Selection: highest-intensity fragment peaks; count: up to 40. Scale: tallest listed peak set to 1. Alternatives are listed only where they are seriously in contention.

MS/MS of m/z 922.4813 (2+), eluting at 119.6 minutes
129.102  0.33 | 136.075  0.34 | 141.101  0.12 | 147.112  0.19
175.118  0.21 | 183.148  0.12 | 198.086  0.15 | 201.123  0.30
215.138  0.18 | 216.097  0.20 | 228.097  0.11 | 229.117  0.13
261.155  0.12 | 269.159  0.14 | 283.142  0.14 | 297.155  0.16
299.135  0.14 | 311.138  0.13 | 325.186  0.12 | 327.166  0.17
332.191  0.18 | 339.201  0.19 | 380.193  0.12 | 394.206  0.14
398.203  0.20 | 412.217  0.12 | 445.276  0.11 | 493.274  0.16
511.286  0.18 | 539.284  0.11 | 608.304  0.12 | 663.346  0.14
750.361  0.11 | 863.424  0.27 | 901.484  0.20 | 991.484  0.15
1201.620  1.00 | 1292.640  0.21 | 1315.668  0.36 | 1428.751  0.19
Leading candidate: GGTVTLNPLQAESMLANK, probability 0.99
Modifications: none; Theoretical neutral mass: 1842.9509 Da; Backbone bonds with an ion: 11 of 17; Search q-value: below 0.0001; Measured neutral mass: 1842.948 Da; Order taken from the database: G1-T3, V4-T5, P8-L9, A11-E12, S13-M14
What each peak is: 129.102: y1-H2O | 147.112: y1 | 198.086: b3-H2O | 201.123: internal TV | 215.138: internal TL | 216.097: b3 | 261.155: y2 | 297.155: b4-H2O | 325.186: internal LNP | 332.191: y3 | 339.201: internal PLQ | 398.203: b5-H2O | 445.276: y4 | 511.286: b6-H2O | 539.284: internal PLQAE | 663.346: y6 | 863.424: y8 | 991.484: y9 | 1201.620: y11 | 1315.668: y12 | 1428.751: y13

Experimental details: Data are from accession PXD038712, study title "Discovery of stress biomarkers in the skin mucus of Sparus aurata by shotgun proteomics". Biological source: Sparus aurata. Sample details: material: skin mucus; treatment: hypoxia. The protease used was trypsin. Data were collected on Q Exactive.